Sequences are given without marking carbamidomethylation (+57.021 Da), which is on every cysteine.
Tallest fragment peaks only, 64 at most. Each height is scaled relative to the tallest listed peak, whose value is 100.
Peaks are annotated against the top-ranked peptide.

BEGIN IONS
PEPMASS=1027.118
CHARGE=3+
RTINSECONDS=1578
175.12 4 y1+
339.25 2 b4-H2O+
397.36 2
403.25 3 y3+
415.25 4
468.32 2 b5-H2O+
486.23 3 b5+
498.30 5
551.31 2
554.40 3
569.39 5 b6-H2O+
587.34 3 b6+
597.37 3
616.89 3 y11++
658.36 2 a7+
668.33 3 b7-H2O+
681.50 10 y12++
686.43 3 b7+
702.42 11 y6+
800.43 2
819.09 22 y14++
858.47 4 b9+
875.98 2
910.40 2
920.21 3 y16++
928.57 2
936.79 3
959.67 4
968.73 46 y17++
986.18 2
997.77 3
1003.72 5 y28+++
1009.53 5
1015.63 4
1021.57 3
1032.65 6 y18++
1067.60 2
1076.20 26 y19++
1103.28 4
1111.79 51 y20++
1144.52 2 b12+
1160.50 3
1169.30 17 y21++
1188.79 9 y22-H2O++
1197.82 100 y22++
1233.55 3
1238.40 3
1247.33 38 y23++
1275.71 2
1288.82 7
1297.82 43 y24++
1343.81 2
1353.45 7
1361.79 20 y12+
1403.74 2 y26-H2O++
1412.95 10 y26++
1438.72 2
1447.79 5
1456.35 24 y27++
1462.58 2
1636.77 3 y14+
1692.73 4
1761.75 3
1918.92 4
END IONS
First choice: APSTETVGDASQPSDCDEATRSDAVEIDR (confident, 99%)
Matched intensity: 83%
Bond coverage: 18 of 28
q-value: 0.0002
Stretches of unproven order: T4-E5, S14-D15, C16-D17, A19-D23, A24-E26, I27-D28

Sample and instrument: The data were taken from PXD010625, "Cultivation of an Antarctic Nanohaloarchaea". Sample details: run type: fraction series; organism: Candidatus Nanohaloarchaeum antarcticus with Halorubrum lacusprofundi (enrichment co-culture); material: cells (whole cell protein extract); extract: SDS-PAGE gel slice, in-gel trypsin digest; fraction: gel slice below 52 kDa. The proteins were cleaved with trypsin. MS/MS acquired on Orbitrap Fusion Lumos. Expect fragment mass errors of up to 0.5 m/z.